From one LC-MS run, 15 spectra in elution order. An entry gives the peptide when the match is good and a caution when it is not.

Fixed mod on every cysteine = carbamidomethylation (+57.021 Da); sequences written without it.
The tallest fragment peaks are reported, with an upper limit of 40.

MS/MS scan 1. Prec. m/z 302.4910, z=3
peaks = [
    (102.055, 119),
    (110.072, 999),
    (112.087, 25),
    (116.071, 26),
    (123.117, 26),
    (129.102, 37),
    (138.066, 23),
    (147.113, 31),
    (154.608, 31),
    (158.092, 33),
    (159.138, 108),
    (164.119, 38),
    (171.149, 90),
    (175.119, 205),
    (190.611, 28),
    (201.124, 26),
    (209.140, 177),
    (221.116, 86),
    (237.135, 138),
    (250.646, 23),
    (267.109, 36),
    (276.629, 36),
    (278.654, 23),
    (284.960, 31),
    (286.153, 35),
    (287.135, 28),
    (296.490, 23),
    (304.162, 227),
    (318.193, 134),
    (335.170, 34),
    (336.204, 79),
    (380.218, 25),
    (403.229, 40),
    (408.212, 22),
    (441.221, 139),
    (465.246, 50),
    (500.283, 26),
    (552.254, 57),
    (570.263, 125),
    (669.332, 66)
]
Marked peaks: {"175.119": "y1", "304.162": "y2", "441.221": "y3", "221.116": "y3²⁺", "570.263": "y4", "669.332": "y5", "335.170": "y5²⁺", "237.135": "b2", "336.204": "b3", "465.246": "b4", "158.092": "y1-NH3", "286.153": "y2-H2O", "287.135": "y2-NH3", "552.254": "y4-H2O", "276.629": "y4-H2O²⁺", "318.193": "b3-H2O", "209.140": "a2", "296.490": "precursor-H2O³⁺", "267.109": "internal-EH", "102.055": "immonium E", "110.072": "immonium H", "112.087": "immonium R-NH3"}
Sequences that fit:
  HVVEHER | 99%
Elemental formula: C38H60N14O12 | Calculated monoisotopic mass: 904.4515 Da | Cleavages seen: 5 of 6 | Stretches of unproven order: H1-V2

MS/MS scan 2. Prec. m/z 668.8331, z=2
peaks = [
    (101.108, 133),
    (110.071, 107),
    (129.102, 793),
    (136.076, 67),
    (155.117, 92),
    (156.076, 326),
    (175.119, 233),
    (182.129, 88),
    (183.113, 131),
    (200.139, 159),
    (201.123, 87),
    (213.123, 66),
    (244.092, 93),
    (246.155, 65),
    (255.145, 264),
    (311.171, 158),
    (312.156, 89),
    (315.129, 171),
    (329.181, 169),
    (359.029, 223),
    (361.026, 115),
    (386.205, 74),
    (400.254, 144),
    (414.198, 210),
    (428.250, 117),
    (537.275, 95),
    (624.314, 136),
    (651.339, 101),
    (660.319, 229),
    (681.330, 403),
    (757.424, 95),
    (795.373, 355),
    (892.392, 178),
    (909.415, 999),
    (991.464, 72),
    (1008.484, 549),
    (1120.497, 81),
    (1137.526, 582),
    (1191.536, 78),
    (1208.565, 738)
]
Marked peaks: {"175.119": "y1", "246.155": "y2", "537.275": "y4", "624.314": "y5", "681.330": "y6", "795.373": "y7", "909.415": "y8", "1008.484": "y9", "1137.526": "y10", "1208.565": "y11", "200.139": "b2", "329.181": "b3", "428.250": "b4", "892.392": "y8-NH3", "991.464": "y9-NH3", "1120.497": "y10-NH3", "1191.536": "y11-NH3", "182.129": "b2-H2O", "183.113": "b2-NH3", "311.171": "b3-H2O", "312.156": "b3-NH3", "101.108": "a1", "400.254": "a4", "660.319": "precursor-NH3²⁺", "414.198": "internal-AEVN", "136.076": "immonium Y"}
Sequences that fit:
  KAEVNNGSYQAR | 99%
Elemental formula: C55H89N19O20 | Calculated monoisotopic mass: 1335.6531 Da | Cleavages seen: 10 of 11 | Stretches of unproven order: Y9-Q10

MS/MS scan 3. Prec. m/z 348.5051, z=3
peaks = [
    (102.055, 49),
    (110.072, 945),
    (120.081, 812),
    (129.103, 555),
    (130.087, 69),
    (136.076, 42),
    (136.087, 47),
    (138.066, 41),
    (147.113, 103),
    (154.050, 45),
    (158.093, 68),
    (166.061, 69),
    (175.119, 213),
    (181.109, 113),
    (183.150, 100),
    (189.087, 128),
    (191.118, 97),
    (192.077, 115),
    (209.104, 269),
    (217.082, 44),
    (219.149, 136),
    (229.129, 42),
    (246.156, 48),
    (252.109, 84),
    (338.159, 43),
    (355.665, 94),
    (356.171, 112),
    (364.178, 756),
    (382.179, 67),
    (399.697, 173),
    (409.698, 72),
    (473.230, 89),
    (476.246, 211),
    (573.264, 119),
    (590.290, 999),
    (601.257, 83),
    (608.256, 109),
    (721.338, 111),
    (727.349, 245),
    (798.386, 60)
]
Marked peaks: {"147.113": "y1", "129.103": "y1-H2O", "130.087": "y1-NH3", "356.171": "y6-NH3²⁺", "102.055": "immonium E", "110.072": "immonium H"}
Sequences that fit:
  VSEDEHSLK | 60%
  something else | 40%

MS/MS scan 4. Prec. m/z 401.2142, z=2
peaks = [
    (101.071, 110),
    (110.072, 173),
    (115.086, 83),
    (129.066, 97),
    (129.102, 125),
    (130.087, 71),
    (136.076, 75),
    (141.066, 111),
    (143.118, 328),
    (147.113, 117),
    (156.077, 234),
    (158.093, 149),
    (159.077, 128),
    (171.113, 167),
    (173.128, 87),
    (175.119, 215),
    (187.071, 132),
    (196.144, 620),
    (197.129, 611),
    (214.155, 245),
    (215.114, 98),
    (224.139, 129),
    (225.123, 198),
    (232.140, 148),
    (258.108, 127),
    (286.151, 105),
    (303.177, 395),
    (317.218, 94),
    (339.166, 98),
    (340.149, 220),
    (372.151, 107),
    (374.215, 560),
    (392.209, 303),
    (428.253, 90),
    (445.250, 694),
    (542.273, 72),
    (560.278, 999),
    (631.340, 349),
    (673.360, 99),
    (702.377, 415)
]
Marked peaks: {"175.119": "y1", "232.140": "y2", "303.177": "y3", "374.215": "y4", "445.250": "y5", "560.278": "y6", "673.360": "y7", "158.093": "y1-NH3", "215.114": "y2-NH3", "286.151": "y3-NH3", "542.273": "y6-H2O", "224.139": "b2-H2O", "225.123": "b2-NH3", "339.166": "b3-H2O", "340.149": "b3-NH3", "101.071": "a1", "214.155": "a2", "392.209": "precursor-H2O²⁺", "129.066": "internal-AG", "159.077": "internal-DA-CO", "187.071": "internal-DA", "258.108": "internal-DAA"}
Sequences that fit:
  QLDAAAGR | 99%
Elemental formula: C32H56N12O12 | Calculated monoisotopic mass: 800.4141 Da | Cleavages seen: 7 of 7 | Stretches of unproven order: none

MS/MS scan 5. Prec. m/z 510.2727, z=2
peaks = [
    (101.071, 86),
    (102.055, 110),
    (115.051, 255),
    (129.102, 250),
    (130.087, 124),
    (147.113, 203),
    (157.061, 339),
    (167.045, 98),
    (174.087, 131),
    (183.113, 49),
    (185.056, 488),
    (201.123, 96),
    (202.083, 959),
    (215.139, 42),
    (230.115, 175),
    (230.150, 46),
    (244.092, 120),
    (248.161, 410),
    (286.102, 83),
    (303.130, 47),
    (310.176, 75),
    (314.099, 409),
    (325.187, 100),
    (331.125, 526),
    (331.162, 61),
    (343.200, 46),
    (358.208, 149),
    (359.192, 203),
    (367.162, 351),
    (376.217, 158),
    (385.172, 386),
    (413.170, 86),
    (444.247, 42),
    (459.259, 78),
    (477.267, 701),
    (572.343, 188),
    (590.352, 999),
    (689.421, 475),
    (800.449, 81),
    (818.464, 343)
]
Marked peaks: {"147.113": "y1", "248.161": "y2", "376.217": "y3", "477.267": "y4", "590.352": "y5", "689.421": "y6", "818.464": "y7", "202.083": "b2", "331.125": "b3", "129.102": "y1-H2O", "130.087": "y1-NH3", "230.150": "y2-H2O", "358.208": "y3-H2O", "359.192": "y3-NH3", "459.259": "y4-H2O", "572.343": "y5-H2O", "800.449": "y7-H2O", "185.056": "b2-NH3", "314.099": "b3-NH3", "413.170": "b4-NH3", "174.087": "a2", "303.130": "a3", "215.139": "internal-LT", "230.115": "internal-TQ", "244.092": "internal-NE", "325.187": "internal-LTQ-H2O", "331.162": "internal-TQT", "343.200": "internal-LTQ", "444.247": "internal-LTQT", "101.071": "immonium Q", "102.055": "immonium E"}
Sequences that fit:
  SNEVLTQTK | 99%
Elemental formula: C42H74N12O17 | Calculated monoisotopic mass: 1018.5295 Da | Cleavages seen: 7 of 8 | Protein: Ribosome-recycling factor (frr, A0A9Q3QH15) | Stretches of unproven order: S1-N2

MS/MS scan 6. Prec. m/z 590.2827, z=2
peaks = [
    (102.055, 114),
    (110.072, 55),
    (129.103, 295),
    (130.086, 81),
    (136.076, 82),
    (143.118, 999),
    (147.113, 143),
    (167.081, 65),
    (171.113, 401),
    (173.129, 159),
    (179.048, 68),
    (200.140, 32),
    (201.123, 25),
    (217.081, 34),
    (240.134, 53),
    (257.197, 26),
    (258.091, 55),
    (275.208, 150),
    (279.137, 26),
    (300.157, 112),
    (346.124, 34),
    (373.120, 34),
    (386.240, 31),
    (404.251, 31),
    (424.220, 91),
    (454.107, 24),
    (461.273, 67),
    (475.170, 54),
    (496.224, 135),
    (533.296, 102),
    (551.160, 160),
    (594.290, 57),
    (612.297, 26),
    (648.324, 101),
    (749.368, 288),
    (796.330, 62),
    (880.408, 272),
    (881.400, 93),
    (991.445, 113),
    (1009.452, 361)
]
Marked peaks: {"147.113": "y1", "275.208": "y2", "404.251": "y3", "533.296": "y4", "648.324": "y5", "749.368": "y6", "880.408": "y7", "1009.452": "y8", "171.113": "b2", "300.157": "b3", "129.103": "y1-H2O", "130.086": "y1-NH3", "257.197": "y2-H2O", "386.240": "y3-H2O", "991.445": "y8-H2O", "496.224": "y8-H2O²⁺", "143.118": "a2", "217.081": "internal-TD", "346.124": "internal-TDE", "475.170": "internal-TDEE", "102.055": "immonium E"}
Sequences that fit:
  GIEMTDEEKK | 99%
Elemental formula: C48H82N12O20S | Calculated monoisotopic mass: 1178.5489 Da | Cleavages seen: 8 of 9 | Protein: FMN dependent NADH:quinone oxidoreductase (azoR, A0A2H6ME89) | Stretches of unproven order: G1-I2

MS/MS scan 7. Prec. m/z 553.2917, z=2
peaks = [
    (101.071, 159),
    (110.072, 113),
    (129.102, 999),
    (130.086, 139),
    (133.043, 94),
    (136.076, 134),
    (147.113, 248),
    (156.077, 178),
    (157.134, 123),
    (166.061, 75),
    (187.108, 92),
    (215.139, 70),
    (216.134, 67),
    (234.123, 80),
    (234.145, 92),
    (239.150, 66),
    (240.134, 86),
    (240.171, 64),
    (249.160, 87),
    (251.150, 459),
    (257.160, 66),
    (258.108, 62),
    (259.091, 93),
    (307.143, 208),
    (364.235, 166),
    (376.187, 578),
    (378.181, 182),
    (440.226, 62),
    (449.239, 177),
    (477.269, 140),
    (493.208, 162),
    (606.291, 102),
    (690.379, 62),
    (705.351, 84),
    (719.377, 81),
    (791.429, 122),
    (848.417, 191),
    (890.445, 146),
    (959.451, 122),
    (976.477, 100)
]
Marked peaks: {"147.113": "y1", "307.143": "y2", "378.181": "y3", "493.208": "y4", "606.291": "y5", "719.377": "y6", "848.417": "y7", "976.477": "y8", "257.160": "b2", "129.102": "y1-H2O", "130.086": "y1-NH3", "959.451": "y8-NH3", "239.150": "b2-H2O", "240.134": "b2-NH3", "101.071": "immonium Q", "133.043": "immonium C(cam)"}
Sequences that fit:
  KQELIDACK with an M+1 precursor | 90%
Elemental formula: C46H81N13O16S | Calculated monoisotopic mass: 1103.5645 Da | Cleavages seen: 8 of 8 | Stretches of unproven order: none

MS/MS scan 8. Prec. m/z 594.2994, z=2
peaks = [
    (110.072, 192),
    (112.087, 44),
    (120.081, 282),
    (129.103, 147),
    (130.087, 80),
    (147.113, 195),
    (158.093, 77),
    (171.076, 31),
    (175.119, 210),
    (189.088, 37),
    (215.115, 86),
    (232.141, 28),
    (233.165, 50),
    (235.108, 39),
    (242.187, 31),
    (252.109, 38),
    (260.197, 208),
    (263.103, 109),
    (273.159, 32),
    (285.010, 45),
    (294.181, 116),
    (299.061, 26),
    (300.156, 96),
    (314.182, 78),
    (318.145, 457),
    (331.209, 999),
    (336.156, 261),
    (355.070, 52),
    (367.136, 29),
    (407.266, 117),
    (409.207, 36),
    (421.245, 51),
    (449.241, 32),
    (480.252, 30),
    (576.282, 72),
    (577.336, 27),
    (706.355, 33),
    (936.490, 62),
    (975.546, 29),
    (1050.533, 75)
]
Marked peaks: {"175.119": "y1", "936.490": "y8", "1050.533": "y9", "252.109": "b2", "158.093": "y1-NH3", "110.072": "immonium H", "112.087": "immonium R-NH3"}
Sequences that fit:
  HNSAVLNYNR | 90%
Elemental formula: C50H78N18O16 | Calculated monoisotopic mass: 1186.5843 Da | Cleavages seen: 3 of 9 | Stretches of unproven order: S3-N9

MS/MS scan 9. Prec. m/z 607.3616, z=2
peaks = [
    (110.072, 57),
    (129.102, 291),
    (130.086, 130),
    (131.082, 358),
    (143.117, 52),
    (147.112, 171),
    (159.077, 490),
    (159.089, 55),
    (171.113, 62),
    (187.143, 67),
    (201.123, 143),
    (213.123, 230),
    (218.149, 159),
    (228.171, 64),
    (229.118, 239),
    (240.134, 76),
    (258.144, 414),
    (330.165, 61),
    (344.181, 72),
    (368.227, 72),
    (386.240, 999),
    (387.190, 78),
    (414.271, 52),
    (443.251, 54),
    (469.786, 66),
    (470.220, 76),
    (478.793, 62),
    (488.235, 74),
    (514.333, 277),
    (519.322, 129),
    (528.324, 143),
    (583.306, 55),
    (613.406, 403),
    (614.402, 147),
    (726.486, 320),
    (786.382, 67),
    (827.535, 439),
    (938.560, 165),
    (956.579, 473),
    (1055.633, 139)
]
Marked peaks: {"147.112": "y1", "218.149": "y2", "386.240": "y4", "514.333": "y5", "613.406": "y6", "726.486": "y7", "827.535": "y8", "414.271": "y8²⁺", "956.579": "y9", "478.793": "y9²⁺", "1055.633": "y10", "528.324": "y10²⁺", "159.077": "b2", "258.144": "b3", "387.190": "b4", "488.235": "b5", "129.102": "y1-H2O", "130.086": "y1-NH3", "201.123": "y2-NH3", "368.227": "y4-H2O", "938.560": "y9-H2O", "469.786": "y9-H2O²⁺", "519.322": "y10-H2O²⁺", "240.134": "b3-H2O", "470.220": "b5-H2O", "583.306": "b6-H2O", "131.082": "a2", "143.117": "internal-AV-CO", "171.113": "internal-AV", "228.171": "internal-VK", "229.118": "internal-VE", "330.165": "internal-VET", "344.181": "internal-ETI", "443.251": "internal-VETI"}
Sequences that fit:
  SAVETIVKPAAK | 99%
Elemental formula: C54H96N14O17 | Calculated monoisotopic mass: 1212.7078 Da | Cleavages seen: 9 of 11 | Protein: Phosphoribosylamine--glycine ligase (purD, D4PBI2) | Stretches of unproven order: S1-A2, P9-A10

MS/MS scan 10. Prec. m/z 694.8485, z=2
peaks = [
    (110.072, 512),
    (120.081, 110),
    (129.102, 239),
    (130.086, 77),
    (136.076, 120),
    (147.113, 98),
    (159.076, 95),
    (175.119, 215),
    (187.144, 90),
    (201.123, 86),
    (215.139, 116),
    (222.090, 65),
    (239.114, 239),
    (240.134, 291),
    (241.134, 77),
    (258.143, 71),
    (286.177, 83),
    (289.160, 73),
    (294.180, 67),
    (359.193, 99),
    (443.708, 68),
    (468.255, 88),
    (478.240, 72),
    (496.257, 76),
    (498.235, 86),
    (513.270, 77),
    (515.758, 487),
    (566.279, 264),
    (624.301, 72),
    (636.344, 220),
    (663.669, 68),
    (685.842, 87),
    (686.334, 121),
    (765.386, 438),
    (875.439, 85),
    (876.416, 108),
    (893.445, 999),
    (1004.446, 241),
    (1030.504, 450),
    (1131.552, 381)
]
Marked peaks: {"175.119": "y1", "289.160": "y2", "636.344": "y5", "765.386": "y6", "893.445": "y7", "1030.504": "y8", "515.758": "y8²⁺", "1131.552": "y9", "566.279": "y9²⁺", "159.076": "b2", "258.143": "b3", "359.193": "b4", "496.257": "b5", "624.301": "b6", "875.439": "y7-H2O", "876.416": "y7-NH3", "240.134": "b3-H2O", "478.240": "b5-H2O", "468.255": "a5", "685.842": "precursor-H2O²⁺", "686.334": "precursor-NH3²⁺", "201.123": "internal-TV", "239.114": "internal-TH", "110.072": "immonium H", "120.081": "immonium F"}
Sequences that fit:
  GTVTHQESFLNR | 99%
Elemental formula: C59H93N19O20 | Calculated monoisotopic mass: 1387.6844 Da | Cleavages seen: 8 of 11 | Protein: Lactate utilization protein C (lutC, A0AAP3YCN8) | Stretches of unproven order: G1-T2, S8-L10

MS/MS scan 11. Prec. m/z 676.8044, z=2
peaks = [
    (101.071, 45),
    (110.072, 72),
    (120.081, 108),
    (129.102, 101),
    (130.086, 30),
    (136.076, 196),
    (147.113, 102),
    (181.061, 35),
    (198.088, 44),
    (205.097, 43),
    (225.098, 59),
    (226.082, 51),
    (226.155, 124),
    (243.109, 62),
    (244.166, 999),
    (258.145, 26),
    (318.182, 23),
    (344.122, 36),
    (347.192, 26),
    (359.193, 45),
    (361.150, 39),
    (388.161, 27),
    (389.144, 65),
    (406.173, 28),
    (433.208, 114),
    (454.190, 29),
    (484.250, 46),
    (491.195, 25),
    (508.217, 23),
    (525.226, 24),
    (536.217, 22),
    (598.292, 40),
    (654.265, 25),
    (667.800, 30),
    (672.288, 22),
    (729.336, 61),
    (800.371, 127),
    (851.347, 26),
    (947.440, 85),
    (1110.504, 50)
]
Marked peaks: {"147.113": "y1", "347.192": "y3", "484.250": "y4", "598.292": "y5", "729.336": "y6", "800.371": "y7", "947.440": "y8", "1110.504": "y9", "243.109": "b2", "406.173": "b3", "129.102": "y1-H2O", "130.086": "y1-NH3", "258.145": "y2-H2O", "225.098": "b2-H2O", "226.082": "b2-NH3", "388.161": "b3-H2O", "389.144": "b3-NH3", "536.217": "b4-NH3", "851.347": "b7-H2O", "101.071": "a1", "667.800": "precursor-H2O²⁺", "454.190": "internal-AMNH", "110.072": "immonium H", "120.081": "immonium F", "136.076": "immonium Y"}
Sequences that fit:
  QNYFAMNHAEK | 99%
Elemental formula: C59H85N17O18S | Calculated monoisotopic mass: 1351.5979 Da | Cleavages seen: 8 of 10 | Stretches of unproven order: Q1-N2, A9-E10

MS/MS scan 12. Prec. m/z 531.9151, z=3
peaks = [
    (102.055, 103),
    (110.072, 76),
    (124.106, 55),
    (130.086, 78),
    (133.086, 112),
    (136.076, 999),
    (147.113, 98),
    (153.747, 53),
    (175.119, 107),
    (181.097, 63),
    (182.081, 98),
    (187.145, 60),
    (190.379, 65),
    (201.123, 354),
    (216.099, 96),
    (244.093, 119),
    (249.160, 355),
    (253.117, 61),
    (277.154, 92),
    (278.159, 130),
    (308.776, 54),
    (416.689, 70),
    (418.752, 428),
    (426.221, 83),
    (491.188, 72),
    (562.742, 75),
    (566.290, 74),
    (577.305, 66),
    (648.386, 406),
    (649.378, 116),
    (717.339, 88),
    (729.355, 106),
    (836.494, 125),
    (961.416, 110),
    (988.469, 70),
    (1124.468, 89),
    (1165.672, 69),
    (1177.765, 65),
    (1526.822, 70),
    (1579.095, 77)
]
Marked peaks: {"175.119": "y1", "426.221": "y3", "717.339": "y5", "416.689": "y6²⁺", "961.416": "y7", "1124.468": "y8", "562.742": "y8²⁺", "244.093": "b2", "216.099": "a2", "102.055": "immonium E", "110.072": "immonium H", "136.076": "immonium Y"}
Sequences that fit:
  NEIIYEDYQHNR | 60%
  NELIYEDYQHNR | 40%
The sequence fits with Ile and with Leu.

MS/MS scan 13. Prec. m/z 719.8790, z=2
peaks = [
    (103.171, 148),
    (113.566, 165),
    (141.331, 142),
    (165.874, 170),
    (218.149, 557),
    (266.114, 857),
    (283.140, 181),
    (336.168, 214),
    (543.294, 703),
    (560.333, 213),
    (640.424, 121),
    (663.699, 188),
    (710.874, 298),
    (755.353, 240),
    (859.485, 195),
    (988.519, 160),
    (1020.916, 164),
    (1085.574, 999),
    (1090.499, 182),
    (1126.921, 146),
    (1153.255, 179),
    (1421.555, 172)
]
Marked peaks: {"218.149": "y2", "560.333": "y6", "859.485": "y9", "988.519": "y10", "1085.574": "y11", "543.294": "y11²⁺", "283.140": "b3", "266.114": "b3-NH3", "336.168": "b4-H2O", "1090.499": "b12-H2O", "710.874": "precursor-H2O²⁺"}
Sequences that fit:
  QGPAPEEAVSAAIAK | 90%
Elemental formula: C62H103N17O22 | Calculated monoisotopic mass: 1437.7464 Da | Cleavages seen: 6 of 14 | Stretches of unproven order: Q1-P3, E7-V9, S10-I13, A14-K15

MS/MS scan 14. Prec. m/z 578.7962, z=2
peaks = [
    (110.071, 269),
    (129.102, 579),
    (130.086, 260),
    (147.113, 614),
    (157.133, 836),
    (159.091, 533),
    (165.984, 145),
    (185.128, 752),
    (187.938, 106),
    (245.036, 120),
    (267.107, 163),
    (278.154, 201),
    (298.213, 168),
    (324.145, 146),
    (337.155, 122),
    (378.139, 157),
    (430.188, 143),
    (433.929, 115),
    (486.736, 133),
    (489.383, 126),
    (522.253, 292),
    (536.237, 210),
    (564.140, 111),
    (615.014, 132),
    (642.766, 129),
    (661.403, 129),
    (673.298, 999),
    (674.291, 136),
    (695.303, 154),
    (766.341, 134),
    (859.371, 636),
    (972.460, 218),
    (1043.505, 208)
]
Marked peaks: {"147.113": "y1", "278.154": "y2", "536.237": "y4", "673.298": "y5", "337.155": "y5²⁺", "859.371": "y6", "430.188": "y6²⁺", "972.460": "y7", "486.736": "y7²⁺", "1043.505": "y8", "522.253": "y8²⁺", "185.128": "b2", "298.213": "b3", "129.102": "y1-H2O", "130.086": "y1-NH3", "157.133": "a2", "267.107": "internal-HE", "324.145": "internal-WH", "110.071": "immonium H", "159.091": "immonium W"}
Sequences that fit:
  LALWHEEMK | 99%
Elemental formula: C53H81N13O14S | Calculated monoisotopic mass: 1155.5747 Da | Cleavages seen: 7 of 8 | Stretches of unproven order: none

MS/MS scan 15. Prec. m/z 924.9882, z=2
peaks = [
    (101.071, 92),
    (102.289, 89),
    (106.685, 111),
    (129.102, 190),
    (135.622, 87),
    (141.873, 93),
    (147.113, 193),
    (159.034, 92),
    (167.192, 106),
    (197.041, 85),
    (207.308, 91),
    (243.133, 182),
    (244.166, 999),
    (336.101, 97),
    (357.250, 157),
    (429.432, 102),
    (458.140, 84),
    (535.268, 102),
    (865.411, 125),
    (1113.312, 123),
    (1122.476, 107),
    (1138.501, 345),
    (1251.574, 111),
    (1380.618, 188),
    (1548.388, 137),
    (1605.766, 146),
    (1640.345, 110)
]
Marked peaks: {"147.113": "y1", "244.166": "y2", "357.250": "y3", "243.133": "b2", "865.411": "b7", "1138.501": "b10", "1251.574": "b11", "129.102": "y1-H2O", "101.071": "immonium Q"}
Sequences that fit:
  ELLEEHNASDIQIIPK | 90%
Elemental formula: C81H133N21O28 | Calculated monoisotopic mass: 1847.9629 Da | Cleavages seen: 7 of 15 | Stretches of unproven order: E1-L2, L3-N7, A8-D10, Q12-I13

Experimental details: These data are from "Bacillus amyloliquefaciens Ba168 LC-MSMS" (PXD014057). Sample organism: Bacillus amyloliquefaciens. Shotgun proteomic profiling of the secreted proteins of the biocontrol strain Bacillus amyloliquefaciens Ba168 to identify antimicrobial proteins active against apple blue mold (Penicillium expansum). A single culture supernatant protein sample was analysed; no comparative groups. Culture supernatant proteins precipitated with ammonium sulfate, FASP digestion with trypsin, C18 desalting; nanoLC-MS/MS on C18 (60 min gradient) with Q Exactive, positive mode, data-dependent top10 HCD. Sample conditions: strain: Ba168 (CGMCC 6462); material: culture supernatant proteins; medium: inorganic nitrogen medium (glucose, ammonium sulfate); time: 72 h; extract: ammonium sulfate precipitate, tryptic digest. Enzyme: trypsin. Acquisition instrument: Q Exactive.